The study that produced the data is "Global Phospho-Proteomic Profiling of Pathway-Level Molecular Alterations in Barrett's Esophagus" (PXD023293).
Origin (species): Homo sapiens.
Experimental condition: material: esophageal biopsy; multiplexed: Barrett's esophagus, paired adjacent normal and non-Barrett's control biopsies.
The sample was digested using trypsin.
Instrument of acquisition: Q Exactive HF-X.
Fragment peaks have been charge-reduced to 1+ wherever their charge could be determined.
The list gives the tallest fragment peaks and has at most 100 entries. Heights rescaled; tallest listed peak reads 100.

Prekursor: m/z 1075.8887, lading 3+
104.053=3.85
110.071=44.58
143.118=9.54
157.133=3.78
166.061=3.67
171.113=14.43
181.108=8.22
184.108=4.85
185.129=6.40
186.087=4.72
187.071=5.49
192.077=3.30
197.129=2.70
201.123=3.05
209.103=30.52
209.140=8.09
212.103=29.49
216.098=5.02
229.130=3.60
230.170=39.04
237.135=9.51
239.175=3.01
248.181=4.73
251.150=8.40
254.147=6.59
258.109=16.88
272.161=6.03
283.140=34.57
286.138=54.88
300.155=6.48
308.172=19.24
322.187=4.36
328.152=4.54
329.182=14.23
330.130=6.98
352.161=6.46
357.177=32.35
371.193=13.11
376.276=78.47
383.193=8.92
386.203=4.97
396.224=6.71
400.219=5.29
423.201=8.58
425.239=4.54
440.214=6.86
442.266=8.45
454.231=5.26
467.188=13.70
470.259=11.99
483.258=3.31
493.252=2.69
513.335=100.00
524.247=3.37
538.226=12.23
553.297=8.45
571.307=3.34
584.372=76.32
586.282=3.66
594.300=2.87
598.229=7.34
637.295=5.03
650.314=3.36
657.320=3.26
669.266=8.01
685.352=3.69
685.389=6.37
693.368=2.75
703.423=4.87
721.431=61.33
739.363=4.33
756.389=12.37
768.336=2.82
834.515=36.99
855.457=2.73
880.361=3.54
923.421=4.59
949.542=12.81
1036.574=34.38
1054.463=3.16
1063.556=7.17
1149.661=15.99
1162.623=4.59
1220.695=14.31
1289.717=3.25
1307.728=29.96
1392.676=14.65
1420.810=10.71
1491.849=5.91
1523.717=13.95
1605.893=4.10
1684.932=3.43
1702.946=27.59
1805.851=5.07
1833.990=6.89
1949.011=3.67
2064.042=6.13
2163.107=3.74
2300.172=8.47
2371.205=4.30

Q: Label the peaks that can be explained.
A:
513.335  y_2
376.276  y_1
584.372  y_3
721.431  y_4
286.138  b_3
110.071  Imm-H
230.170  cleaved tag
834.515  y_5
283.140  internal PNA
1036.574  y_7
357.177  b_4
209.103  internal AH
1307.728  y_10
212.103  internal PN
1702.946  y_14
308.172  internal VAH
258.109  internal ADA
1149.661  y_8
1392.676  b_14
171.113  b_2
1220.695  y_9
329.182  a_4
1523.717  b_15
467.188  internal HVDD
371.193  internal ADAL
949.542  y_6
756.389  b_8
470.259  b_5
1420.810  y_11
143.118  a_2
237.135  internal HV
423.201  internal AHVD
2300.172  y_19
442.266  a_5
553.297  b_6-H2O
251.150  internal LH
181.108  internal AH-CO
209.140  internal HV-CO
1063.556  b_11
330.130  internal VDD
1833.990  y_15
396.224  internal PNAL
300.155  internal DAL
352.161  internal HVD
185.129  internal AL
2064.042  y_17
272.161  internal ALS
1491.849  y_12
187.071  internal AD
400.219  internal ALTN
1805.851  b_18
216.098  internal TN
386.203  internal TNAV
703.423  y_4-H2O
184.108  internal PN-CO
186.087  internal NA
1162.623  b_12
322.187  internal LHA
739.363  b_8-NH3
2371.205  y_20
1605.893  y_13
104.053  Imm-M
157.133  internal AL-CO
2163.107  y_18
685.352  b_7
1949.011  y_16
1684.932  y_14-H2O
571.307  b_6
483.258  internal PNALS
1289.717  y_10-H2O
201.123  internal LS
855.457  b_9

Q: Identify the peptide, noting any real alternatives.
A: VADALTNAVAHVDDMPNALSALSDLHAHK[+229.1629] - 99%